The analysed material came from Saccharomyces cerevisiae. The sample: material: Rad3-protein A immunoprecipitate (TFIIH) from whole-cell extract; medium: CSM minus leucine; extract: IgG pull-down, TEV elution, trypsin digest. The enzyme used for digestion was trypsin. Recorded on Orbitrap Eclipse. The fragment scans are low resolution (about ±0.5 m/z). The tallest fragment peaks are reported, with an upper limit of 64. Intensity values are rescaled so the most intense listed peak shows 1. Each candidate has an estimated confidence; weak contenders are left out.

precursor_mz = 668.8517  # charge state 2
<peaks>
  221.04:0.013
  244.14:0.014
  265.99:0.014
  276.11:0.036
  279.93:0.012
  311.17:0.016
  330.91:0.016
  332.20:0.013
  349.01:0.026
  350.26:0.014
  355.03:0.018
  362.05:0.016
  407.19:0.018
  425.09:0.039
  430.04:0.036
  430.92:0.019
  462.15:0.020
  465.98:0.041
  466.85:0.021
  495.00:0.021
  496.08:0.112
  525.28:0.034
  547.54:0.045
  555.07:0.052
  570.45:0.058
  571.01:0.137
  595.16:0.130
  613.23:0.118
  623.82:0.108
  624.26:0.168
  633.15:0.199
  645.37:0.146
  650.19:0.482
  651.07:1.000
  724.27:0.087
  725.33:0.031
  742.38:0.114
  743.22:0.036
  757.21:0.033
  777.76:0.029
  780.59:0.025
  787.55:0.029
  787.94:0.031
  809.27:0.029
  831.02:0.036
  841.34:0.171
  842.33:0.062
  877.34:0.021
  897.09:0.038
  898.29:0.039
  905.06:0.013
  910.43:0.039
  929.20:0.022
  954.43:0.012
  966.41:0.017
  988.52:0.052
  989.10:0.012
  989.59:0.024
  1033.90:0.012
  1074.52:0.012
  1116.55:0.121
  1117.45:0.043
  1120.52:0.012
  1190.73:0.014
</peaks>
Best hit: LLSLWEVFQMA
Reliability: 99%
Mods: none
Formula: C64H97N13O16S
Monoisotopic mass: 1335.6897 Da
Matched intensity: 26%
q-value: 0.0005
Protein: DNA-directed RNA polymerase III subunit RPC3 (RPC82, P32349)
Protein positions: 644-654
Taxon: Saccharomyces cerevisiae
Fragment matches:
349.01 → y3
496.08 → y4
595.16 → y5
613.23 → b5
724.27 → y6
725.33 → y6 isotope
742.38 → b6
743.22 → b6 isotope
841.34 → b7
842.33 → b7 isotope
910.43 → y7
988.52 → b8
1116.55 → b9
1117.45 → b9 isotope